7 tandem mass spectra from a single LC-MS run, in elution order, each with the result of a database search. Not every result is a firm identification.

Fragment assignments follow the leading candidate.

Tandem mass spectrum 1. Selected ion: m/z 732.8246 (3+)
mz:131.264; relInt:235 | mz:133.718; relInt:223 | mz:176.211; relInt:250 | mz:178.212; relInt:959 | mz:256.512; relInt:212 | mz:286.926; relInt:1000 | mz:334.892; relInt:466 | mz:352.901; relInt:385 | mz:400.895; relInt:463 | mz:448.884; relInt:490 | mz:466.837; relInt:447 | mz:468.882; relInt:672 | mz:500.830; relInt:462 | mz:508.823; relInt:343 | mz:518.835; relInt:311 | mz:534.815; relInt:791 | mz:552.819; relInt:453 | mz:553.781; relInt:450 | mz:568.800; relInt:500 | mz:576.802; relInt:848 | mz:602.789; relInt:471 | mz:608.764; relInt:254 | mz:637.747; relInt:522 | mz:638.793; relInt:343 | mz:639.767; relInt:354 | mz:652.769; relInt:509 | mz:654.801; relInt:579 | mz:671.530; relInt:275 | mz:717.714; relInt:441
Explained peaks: no ion series assigned
Interpretation: none found

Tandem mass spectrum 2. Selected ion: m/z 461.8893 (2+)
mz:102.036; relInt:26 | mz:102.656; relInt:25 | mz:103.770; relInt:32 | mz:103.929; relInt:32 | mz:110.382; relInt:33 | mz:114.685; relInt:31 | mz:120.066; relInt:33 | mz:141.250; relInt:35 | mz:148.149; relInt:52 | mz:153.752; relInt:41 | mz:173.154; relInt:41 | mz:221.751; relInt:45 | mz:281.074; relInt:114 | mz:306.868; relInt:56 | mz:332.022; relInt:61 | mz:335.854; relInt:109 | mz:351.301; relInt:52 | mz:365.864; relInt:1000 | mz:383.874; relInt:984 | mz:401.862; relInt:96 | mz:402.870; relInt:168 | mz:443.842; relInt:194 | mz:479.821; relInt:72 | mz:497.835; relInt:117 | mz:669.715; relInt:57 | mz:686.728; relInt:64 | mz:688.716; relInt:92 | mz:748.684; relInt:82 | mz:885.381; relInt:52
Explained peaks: no ion series assigned
Interpretation: not identified

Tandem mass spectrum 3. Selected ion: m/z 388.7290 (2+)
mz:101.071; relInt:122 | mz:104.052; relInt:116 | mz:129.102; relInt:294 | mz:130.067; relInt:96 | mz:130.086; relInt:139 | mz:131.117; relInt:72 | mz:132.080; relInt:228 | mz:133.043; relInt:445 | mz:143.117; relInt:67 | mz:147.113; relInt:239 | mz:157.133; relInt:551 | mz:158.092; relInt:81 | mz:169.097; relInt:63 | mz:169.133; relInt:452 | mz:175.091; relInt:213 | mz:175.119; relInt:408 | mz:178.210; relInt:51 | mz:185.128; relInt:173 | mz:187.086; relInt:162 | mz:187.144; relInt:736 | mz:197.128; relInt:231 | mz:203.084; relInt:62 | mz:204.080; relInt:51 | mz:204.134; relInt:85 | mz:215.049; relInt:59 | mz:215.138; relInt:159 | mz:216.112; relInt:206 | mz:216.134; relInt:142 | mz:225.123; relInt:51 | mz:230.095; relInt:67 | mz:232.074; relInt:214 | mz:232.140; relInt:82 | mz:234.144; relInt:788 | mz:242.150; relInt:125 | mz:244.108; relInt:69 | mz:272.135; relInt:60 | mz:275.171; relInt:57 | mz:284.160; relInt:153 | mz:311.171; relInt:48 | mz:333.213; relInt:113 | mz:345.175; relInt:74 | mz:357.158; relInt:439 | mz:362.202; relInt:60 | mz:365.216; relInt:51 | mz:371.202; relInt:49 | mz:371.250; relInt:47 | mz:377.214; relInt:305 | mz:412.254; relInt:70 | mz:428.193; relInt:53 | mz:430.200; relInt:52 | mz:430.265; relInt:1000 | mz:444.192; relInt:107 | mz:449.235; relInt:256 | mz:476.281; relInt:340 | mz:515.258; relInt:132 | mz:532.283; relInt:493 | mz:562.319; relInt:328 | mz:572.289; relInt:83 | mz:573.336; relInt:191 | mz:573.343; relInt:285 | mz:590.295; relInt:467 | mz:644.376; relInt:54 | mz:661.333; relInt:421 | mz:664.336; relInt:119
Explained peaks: 234.144 is y2; 187.144 is a2; 562.319 is y5; 129.102 is y1-H2O; 449.235 is y4; 147.113 is y1; 197.128 is b2-H2O; 216.112 is y4-H2O++; 215.138 is b2; 216.134 is y2-H2O; 130.086 is y1-NH3; 101.071 is immonium Q; 345.175 is y3-NH3; 362.202 is y3; 225.123 is y4++
Interpretation: TLISQSK
Conf.: 85%
Alternatives: none close
Formula: C33H61N9O12

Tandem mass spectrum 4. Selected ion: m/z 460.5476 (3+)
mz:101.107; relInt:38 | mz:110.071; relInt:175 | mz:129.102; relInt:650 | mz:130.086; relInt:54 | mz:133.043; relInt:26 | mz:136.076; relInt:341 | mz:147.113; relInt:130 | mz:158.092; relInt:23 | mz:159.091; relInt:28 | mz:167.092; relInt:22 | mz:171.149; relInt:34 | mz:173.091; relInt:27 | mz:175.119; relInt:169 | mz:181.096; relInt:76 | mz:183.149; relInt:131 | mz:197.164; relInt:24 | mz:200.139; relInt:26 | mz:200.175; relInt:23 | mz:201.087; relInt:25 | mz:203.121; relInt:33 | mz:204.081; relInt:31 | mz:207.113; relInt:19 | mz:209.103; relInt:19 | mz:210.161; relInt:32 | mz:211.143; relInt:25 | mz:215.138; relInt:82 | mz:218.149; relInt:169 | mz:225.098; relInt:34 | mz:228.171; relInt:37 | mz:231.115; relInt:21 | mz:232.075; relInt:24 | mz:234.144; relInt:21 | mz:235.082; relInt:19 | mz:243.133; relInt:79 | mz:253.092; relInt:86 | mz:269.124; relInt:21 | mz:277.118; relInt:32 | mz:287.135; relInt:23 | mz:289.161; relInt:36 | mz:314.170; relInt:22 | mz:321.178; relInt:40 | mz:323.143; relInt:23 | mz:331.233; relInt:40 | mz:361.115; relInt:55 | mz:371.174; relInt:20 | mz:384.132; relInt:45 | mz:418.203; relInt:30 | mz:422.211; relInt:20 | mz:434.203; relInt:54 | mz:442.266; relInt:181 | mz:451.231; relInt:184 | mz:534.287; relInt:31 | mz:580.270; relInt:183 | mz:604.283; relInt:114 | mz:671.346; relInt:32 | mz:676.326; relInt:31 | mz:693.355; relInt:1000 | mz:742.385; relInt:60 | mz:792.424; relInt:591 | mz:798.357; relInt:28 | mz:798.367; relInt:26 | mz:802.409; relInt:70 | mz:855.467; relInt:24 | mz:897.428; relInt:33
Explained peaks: 110.071 is immonium H; 175.119 is y1; 604.283 is y4; 253.092 is b2; 384.132 is b3; 289.161 is y2; 225.098 is a2; 897.428 is y7; 418.203 is y3; 159.091 is immonium W; 798.367 is y6; 158.092 is y1-NH3; 371.174 is y5++; 235.082 is b2-H2O
Interpretation: DHMVVGHWENR
Conf.: 90%
Alternatives: none close
Formula: C59H86N20O17S

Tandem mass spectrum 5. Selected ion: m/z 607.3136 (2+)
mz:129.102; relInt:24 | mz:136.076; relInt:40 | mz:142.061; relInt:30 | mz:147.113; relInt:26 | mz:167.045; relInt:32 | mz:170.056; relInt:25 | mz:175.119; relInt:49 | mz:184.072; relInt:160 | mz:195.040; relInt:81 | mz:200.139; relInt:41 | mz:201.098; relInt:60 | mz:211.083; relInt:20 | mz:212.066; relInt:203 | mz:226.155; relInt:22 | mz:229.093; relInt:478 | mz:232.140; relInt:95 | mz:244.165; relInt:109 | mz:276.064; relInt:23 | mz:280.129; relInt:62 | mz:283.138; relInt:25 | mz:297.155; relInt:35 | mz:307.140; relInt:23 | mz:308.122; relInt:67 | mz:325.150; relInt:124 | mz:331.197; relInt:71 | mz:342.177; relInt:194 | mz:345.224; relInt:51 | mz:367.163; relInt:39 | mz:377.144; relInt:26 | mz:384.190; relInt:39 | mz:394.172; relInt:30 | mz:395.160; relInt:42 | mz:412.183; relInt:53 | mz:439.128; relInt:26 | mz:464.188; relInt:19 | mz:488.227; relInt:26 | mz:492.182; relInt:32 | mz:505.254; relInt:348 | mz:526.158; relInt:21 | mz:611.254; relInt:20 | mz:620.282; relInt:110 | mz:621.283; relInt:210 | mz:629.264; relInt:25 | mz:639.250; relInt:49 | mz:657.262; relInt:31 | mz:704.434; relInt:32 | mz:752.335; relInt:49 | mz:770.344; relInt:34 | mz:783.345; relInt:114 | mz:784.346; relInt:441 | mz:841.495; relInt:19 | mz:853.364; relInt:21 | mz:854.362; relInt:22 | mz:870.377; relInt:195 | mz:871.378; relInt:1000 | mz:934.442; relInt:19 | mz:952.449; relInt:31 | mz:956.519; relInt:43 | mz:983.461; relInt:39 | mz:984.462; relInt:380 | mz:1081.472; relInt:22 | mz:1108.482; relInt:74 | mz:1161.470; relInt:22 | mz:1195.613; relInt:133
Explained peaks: 244.165 is y2; 331.197 is y3; 752.335 is b6-H2O; 639.250 is b5-H2O; 956.519 is y8; 770.344 is b6; 704.434 is y6; 492.182 is b4-H2O; 657.262 is b5; 952.449 is b8-H2O; 147.113 is y1; 629.264 is a5; 129.102 is y1-H2O; 226.155 is y2-H2O; 841.495 is y7
Interpretation: EQDHFLISPK
Conf.: 90%
Alternatives: none close
Formula: C55H84N14O17

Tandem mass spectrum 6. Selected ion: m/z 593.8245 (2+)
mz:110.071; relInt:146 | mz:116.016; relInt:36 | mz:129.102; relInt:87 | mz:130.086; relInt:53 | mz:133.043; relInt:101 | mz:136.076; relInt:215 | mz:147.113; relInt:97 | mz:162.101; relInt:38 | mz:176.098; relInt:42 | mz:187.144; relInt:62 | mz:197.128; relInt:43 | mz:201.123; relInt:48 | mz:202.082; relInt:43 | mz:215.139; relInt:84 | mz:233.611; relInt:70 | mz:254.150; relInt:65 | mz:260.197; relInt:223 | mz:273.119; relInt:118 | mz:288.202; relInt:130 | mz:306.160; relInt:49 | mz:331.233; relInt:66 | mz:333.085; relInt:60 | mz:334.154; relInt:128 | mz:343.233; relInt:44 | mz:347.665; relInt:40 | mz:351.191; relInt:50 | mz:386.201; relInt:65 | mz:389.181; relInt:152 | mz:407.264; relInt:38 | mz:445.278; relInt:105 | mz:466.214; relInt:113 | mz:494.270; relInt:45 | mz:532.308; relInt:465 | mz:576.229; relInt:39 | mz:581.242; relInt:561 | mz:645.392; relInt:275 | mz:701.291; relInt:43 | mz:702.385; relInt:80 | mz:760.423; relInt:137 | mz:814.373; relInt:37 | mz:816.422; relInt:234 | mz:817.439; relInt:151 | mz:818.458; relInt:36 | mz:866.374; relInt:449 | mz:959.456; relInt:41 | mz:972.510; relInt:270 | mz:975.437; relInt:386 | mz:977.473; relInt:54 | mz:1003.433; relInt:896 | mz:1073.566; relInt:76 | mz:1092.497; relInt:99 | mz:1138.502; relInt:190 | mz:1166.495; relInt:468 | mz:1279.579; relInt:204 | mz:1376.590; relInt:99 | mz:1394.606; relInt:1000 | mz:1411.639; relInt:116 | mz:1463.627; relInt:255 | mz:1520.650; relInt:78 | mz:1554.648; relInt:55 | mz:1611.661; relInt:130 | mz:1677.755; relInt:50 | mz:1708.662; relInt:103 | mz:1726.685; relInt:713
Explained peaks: 972.510 is y9; 816.422 is y7; 288.202 is y2; 215.139 is b2; 702.385 is y6; 1073.566 is y10; 254.150 is b3-H2O; 386.201 is y3-NH3; 187.144 is a2; 197.128 is b2-H2O
Interpretation: ITGVNGEIDIR
Conf.: 90%
Alternatives: none close
Formula: C50H87N15O18

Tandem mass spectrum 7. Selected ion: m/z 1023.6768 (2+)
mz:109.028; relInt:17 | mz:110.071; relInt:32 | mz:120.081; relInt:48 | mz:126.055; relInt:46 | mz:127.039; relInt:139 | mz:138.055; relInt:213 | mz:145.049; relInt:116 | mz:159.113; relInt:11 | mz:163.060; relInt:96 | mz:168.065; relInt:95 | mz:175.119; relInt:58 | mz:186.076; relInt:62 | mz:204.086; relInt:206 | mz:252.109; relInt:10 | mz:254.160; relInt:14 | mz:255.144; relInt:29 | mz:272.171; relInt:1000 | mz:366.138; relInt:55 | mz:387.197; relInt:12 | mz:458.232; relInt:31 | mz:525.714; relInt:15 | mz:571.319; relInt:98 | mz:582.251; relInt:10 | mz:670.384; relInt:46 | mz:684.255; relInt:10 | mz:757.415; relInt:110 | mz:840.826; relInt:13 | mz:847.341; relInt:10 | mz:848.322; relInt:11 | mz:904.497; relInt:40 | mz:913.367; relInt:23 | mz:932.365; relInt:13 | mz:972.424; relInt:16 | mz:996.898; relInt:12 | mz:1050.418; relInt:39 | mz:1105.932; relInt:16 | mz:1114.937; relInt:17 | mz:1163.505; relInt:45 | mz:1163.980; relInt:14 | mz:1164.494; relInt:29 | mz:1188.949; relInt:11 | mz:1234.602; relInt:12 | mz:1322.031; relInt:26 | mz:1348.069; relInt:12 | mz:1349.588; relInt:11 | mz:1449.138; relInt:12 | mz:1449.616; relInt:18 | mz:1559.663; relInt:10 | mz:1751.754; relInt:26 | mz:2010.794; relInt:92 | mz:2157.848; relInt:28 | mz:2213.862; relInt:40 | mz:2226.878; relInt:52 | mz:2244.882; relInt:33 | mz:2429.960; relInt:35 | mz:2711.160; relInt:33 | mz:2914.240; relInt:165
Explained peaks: no ion series assigned
Interpretation: no reliable match

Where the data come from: Proteolysis was carried out with trypsin. Acquired on Orbitrap Fusion Lumos.